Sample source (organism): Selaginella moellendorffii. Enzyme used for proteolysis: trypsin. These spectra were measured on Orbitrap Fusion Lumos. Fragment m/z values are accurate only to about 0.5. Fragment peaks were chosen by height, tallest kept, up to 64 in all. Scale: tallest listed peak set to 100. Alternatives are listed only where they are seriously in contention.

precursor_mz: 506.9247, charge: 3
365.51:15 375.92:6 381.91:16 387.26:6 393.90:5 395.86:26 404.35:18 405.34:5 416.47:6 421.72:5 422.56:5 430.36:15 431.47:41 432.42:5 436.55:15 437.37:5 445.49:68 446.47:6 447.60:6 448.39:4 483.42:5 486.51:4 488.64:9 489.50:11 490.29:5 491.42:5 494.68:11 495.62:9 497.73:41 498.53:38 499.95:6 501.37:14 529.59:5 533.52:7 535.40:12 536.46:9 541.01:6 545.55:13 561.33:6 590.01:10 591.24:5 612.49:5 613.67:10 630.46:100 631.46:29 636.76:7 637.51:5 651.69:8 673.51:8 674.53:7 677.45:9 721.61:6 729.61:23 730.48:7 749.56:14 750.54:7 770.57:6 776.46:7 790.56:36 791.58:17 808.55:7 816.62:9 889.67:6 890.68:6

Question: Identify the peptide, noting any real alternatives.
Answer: DAENSIVLSWTQR
Certainty: almost certain, 98%

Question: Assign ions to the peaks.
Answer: b7++ (365.51), y6++ (395.86), y3 (404.35), y3 M+1 (405.34), b4 (430.36), y7-H2O++ (436.55), y7++ (445.49), precursor-H2O+++ (501.37), y9++ (545.55), b6 (630.46), b6 M+1 (631.46), y5 (677.45), b7 (729.61), b7 M+1 (730.48), y6 (790.56), y6 M+1 (791.58), y7 (889.67)

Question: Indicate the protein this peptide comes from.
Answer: Protein kinase domain-containing protein (SELMODRAFT_84378, D8R454), residues 103 to 115.